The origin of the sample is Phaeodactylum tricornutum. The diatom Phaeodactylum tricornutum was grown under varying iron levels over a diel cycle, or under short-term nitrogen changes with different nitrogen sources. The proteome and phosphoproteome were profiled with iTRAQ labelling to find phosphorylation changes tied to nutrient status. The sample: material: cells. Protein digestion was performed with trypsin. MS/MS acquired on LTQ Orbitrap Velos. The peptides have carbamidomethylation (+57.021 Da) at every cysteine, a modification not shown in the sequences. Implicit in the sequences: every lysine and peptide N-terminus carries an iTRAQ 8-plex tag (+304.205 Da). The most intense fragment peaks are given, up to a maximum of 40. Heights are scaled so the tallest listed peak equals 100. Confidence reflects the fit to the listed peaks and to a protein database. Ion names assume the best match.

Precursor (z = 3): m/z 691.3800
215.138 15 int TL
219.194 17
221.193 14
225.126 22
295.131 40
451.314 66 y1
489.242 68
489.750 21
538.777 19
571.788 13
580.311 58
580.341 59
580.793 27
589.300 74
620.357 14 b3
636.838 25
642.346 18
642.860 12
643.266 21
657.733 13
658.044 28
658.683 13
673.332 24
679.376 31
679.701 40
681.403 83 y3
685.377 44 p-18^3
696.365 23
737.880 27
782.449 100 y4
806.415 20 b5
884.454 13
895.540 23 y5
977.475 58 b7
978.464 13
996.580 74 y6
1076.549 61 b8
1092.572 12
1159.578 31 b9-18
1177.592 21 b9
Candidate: SEVGENGVTLTTEK (0.99)
Modifications: only the fixed ones
Elemental formula: C74[13C]14H150N22[15N]2O32
Calculated monoisotopic mass: 2071.1258 Da
Bonds covered: 8 of 13
Protein match: Dihydrolipoyl dehydrogenase (DLDH, B7FVM3)
Taxon: Phaeodactylum tricornutum